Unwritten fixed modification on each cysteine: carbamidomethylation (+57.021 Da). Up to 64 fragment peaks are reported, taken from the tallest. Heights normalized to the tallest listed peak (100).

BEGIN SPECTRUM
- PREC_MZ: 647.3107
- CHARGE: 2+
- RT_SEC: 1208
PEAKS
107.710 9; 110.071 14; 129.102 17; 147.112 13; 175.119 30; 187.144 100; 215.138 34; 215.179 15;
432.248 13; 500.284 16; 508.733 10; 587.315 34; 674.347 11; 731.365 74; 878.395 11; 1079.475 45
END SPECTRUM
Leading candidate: TLSNM(ox)GSSPVER
Assignment confidence: 0.99
Chemical formula: C51H88N16O21S
Calculated monoisotopic mass: 1292.6031 Da
Mass error: +2.9 ppm
Matched intensity: 80%
Cleavages seen: 7 of 11
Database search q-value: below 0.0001
From protein: Aminopeptidase N (A0A7M7QIJ2)
Residues whose order the peaks leave open: T1-L2, S3-N4, P9-E11
Peak labels:
187.144: a2
731.365: y7
1079.475: y10
215.138: b2
587.315: y5
175.119: y1
500.284: y4
674.347: y6
878.395: y8

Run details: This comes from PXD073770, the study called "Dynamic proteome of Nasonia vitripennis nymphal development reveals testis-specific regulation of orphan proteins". Source organism: Nasonia vitripennis. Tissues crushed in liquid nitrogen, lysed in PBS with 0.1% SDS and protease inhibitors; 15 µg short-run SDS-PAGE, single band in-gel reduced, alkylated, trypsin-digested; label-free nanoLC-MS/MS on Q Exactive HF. The peptides come from proteins digested with trypsin. Note that the instrument was Q Exactive HF.